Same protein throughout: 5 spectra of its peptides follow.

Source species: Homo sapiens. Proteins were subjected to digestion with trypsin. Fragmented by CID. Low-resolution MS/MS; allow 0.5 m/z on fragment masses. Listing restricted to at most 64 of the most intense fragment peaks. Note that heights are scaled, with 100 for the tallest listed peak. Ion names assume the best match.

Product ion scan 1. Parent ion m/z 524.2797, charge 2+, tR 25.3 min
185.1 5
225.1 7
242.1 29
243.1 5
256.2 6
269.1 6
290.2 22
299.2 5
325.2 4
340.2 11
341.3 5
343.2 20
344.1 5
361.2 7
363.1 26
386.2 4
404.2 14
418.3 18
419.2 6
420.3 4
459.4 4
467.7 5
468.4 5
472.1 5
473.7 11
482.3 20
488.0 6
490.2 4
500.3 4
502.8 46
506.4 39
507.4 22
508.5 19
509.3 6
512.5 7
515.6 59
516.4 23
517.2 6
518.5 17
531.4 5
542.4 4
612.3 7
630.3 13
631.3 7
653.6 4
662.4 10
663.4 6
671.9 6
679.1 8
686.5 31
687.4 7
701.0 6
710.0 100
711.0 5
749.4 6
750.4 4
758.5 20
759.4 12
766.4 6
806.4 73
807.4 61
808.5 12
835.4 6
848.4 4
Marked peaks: 225.1 b2-NH3; 242.1 b2; 290.2 y3; 299.2 b3; 386.2 b4; 418.3 y4; 419.2 y4 13C; 500.3 b5-NH3; 515.6 parent-H2O 2+; 531.4 y5; 612.3 b6-H2O; 630.3 b6; 631.3 b6 13C; 662.4 y6; 749.4 y7; 758.5 b7; 759.4 b7 13C; 806.4 y8
Candidates:
- LQGSMLKPSS [99%]

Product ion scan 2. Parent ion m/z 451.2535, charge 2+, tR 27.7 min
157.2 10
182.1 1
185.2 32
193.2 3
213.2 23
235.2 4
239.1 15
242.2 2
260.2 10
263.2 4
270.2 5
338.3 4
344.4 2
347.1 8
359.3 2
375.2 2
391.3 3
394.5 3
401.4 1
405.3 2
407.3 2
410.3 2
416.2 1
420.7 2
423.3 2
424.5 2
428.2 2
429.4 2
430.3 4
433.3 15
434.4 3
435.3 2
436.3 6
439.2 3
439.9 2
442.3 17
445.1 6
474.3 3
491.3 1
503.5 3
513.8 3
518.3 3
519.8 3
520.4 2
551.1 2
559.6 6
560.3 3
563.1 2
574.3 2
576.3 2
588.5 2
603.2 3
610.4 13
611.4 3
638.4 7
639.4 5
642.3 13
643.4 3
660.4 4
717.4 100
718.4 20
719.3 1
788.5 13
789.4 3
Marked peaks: 157.2 a2; 185.2 b2; 260.2 y2; 375.2 y3; 428.2 b5; 442.3 parent-H2O 2+; 474.3 y4; 642.3 b7; 660.4 y6; 717.4 y7; 718.4 y7 13C; 788.5 y8; 789.4 y8 13C
Candidates:
- LAGGEVDLK [99%]

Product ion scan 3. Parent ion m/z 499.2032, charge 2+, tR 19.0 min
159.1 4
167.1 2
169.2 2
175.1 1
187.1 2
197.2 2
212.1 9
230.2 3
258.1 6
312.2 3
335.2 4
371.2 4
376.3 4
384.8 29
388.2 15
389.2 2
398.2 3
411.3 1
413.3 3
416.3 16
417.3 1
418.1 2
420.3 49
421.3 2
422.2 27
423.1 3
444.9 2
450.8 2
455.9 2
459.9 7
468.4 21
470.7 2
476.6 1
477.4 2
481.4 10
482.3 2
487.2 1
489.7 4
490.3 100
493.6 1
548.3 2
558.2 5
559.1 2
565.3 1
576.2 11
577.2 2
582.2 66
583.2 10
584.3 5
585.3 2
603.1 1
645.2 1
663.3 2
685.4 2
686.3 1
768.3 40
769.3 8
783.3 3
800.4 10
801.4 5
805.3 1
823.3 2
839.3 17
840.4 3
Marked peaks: 175.1 y1; 212.1 b3-H2O; 230.2 b3; 335.2 y2; 384.8 y5 2+; 388.2 a4; 398.2 b4-H2O; 416.3 b4; 417.3 b4 13C; 420.3 y6 2+; 422.2 y3; 423.1 y3 13C; 470.7 y7 2+; 490.3 parent-H2O 2+; 548.3 a5; 558.2 b5-H2O; 559.1 b5-H2O 13C; 576.2 b5; 577.2 b5 13C; 582.2 y4; 583.2 y4 13C; 663.3 b6; 768.3 y5; 769.3 y5 13C; 823.3 b7; 839.3 y6; 840.4 y6 13C
Candidates:
- GTAWC(+57.02)SC(+57.02)R [99%]

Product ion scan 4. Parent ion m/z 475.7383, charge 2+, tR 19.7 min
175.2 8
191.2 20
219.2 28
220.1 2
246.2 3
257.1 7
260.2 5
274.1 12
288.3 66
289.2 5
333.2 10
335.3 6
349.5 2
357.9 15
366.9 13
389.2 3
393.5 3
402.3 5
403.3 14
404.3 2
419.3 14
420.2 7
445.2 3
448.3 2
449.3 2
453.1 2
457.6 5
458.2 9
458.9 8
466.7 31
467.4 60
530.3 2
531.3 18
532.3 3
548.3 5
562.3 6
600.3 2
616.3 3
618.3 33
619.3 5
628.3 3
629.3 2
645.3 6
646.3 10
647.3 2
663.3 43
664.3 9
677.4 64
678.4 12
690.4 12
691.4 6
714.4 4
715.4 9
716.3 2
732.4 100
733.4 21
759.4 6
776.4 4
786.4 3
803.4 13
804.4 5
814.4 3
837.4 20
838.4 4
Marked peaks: 175.2 y1; 191.2 a2; 219.2 b2; 288.3 y2; 333.2 b3; 357.9 y6-H2O 2+; 366.9 y6 2+; 403.3 y3; 404.3 y3 13C; 466.7 parent-H2O 2+; 530.3 b5-H2O; 531.3 y4; 532.3 y4 13C; 548.3 b5; 600.3 y5-H2O; 618.3 y5; 619.3 y5 13C; 645.3 b6-H2O; 646.3 b6-NH3; 647.3 b6-NH3 13C; 663.3 b6; 664.3 b6 13C; 714.4 y6-H2O; 715.4 y6-NH3; 716.3 y6-NH3 13C; 732.4 y6; 733.4 y6 13C; 759.4 b7-NH3; 776.4 b7; 786.4 y7-NH3; 803.4 y7; 804.4 y7 13C
Candidates:
- FANSQDIR [99%]

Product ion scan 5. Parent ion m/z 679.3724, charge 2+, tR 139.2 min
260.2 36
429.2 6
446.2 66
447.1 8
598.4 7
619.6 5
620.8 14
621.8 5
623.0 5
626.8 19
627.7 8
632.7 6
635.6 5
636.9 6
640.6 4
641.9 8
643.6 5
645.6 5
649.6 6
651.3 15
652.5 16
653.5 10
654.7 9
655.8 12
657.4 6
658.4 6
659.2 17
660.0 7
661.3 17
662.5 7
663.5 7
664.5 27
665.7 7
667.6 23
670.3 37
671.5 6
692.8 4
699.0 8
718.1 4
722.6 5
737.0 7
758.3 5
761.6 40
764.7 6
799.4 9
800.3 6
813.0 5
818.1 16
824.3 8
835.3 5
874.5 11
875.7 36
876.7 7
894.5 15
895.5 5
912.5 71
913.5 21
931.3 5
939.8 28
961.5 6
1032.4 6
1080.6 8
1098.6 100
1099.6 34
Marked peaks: 260.2 y3; 446.2 y4; 447.1 y4 13C; 670.3 parent-H2O 2+; 799.4 b8; 800.3 b8 13C; 874.5 y8; 894.5 b9-H2O; 895.5 b9-H2O 13C; 912.5 b9; 913.5 b9 13C; 961.5 y9; 1032.4 y10; 1080.6 b10-H2O; 1098.6 b10; 1099.6 b10 13C
Candidates:
- LVIASSDLIWPSG [99%]

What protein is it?
Pro-epidermal growth factor (EGF, P01133).

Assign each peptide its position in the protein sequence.
FANSQDIR (487-494), LVIASSDLIWPSG (634-646), LQGSMLKPSS (721-730), GTAWCSCR (761-768), LAGGEVDLK (789-797).

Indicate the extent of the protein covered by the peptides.
Of the 1207 residues in the protein, the peptides cover 48, or 4%.